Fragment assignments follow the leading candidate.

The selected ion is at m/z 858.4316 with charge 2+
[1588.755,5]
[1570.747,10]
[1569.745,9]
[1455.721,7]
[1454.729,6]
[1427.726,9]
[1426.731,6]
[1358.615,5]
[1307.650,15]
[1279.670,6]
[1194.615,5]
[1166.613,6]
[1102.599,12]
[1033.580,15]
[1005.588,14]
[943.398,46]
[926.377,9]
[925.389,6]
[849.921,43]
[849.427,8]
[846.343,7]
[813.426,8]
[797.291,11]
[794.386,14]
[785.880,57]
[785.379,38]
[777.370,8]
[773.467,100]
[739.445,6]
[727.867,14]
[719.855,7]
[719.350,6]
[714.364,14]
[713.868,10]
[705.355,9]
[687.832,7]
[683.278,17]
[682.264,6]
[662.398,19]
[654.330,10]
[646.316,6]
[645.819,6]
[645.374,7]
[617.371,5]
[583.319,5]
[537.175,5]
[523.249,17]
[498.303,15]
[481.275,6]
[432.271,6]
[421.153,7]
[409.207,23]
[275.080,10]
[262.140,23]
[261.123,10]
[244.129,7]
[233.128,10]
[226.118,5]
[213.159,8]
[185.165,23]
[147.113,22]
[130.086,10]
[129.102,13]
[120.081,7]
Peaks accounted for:
| m/z | ion |
|---|---|
| 120.081 | immonium F |
| 129.102 | y1-H2O |
| 130.086 | y1-NH3 |
| 147.113 | y1 |
| 185.165 | a2 |
| 213.159 | b2 |
| 233.128 | int PY-CO |
| 244.129 | y2-H2O |
| 261.123 | int PY |
| 262.140 | y2 |
| 275.080 | int C(+57.02)N |
| 409.207 | y3 |
| 421.153 | int PYC(+57.02) |
| 432.271 | int RFK |
| 481.275 | b4-NH3 |
| 498.303 | b4 |
| 523.249 | y4 |
| 537.175 | int C(+57.02)NFD |
| 617.371 | a5 |
| 645.374 | b5 |
| 645.819 | b10-NH3 2+ |
| 646.316 | b10-NH3 2+ 13C |
| 654.330 | b10 2+ |
| 682.264 | int PYC(+57.02)NF |
| 683.278 | y5 |
| 687.832 | y10 2+ |
| 719.350 | b11-NH3 2+ |
| 719.855 | b11-NH3 2+ 13C |
| 727.867 | b11 2+ |
| 773.467 | b6 |
| 785.379 | b12 2+ |
| 785.880 | b12 2+ 13C |
| 797.291 | int PYC(+57.02)NFD |
| 846.343 | y6 |
| 849.427 | parent-H2O 2+ |
| 849.921 | parent-NH3 2+ |
| 925.389 | y7-H2O |
| 926.377 | y7-NH3 |
| 943.398 | y7 |
| 1005.588 | a8 |
| 1033.580 | b8 |
| 1307.650 | b10 |
| 1426.731 | a11 |
| 1427.726 | a11 13C |
| 1454.729 | b11 |
| 1455.721 | b11 13C |
| 1569.745 | b12 |
| 1570.747 | b12 13C |
Peptide matches:
  LVERFKPYC(+57.02)NFDK [almost certain, 99%]
Modifications: carbamidomethylation on C9
Elemental formula: C79H118N20O21S
Calculated mass: 1714.8501 Da
Error: -0.9 ppm
Explained intensity: 84%
Bonds covered: 11 of 12
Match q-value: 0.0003
Order not shown by the fragments: L1-V2

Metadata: The protease used was trypsin. Which instrument and fragmentation? Orbitrap Exploris 480 and HCD.